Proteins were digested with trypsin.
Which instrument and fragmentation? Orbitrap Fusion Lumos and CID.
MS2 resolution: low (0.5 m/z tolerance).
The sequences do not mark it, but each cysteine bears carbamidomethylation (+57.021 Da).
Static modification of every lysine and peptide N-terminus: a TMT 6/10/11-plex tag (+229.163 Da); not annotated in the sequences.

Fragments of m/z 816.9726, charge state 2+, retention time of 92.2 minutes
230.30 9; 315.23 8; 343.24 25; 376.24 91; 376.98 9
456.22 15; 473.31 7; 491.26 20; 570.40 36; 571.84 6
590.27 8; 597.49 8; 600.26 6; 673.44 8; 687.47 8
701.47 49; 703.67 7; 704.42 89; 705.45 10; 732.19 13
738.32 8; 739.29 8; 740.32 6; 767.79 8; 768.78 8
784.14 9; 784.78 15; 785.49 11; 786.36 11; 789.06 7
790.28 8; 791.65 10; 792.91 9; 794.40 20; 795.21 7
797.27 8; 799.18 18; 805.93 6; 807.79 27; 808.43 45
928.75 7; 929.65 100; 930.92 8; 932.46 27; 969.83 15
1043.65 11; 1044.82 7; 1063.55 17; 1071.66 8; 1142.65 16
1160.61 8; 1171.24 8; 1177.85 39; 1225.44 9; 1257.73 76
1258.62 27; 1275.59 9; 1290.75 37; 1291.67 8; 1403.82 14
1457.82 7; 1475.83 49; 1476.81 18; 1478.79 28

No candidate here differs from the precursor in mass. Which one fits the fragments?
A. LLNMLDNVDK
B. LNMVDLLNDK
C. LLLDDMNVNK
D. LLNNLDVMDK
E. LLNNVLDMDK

Selected: A, LLNMLDNVDK. Matched b and y fragment ions: 16 for A, 8 for B, 10 for C, 11 for D and 10 for E.

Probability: 0.99
Peak identities:
315.23  a1
343.24  b1
376.24  y1
456.22  b2
473.31  y2-H2O
491.26  y2
570.40  b3
590.27  y3
673.44  a4
687.47  y4-NH3
701.47  b4
704.42  y4
705.45  y4 M+1
808.43  p-H2O 2+
929.65  b6
932.46  y6
1043.65  b7
1044.82  b7 M+1
1063.55  y7
1142.65  b8
1160.61  y8-NH3
1177.85  y8
1257.73  b9
1258.62  b9 M+1
1290.75  y9
1291.67  y9 M+1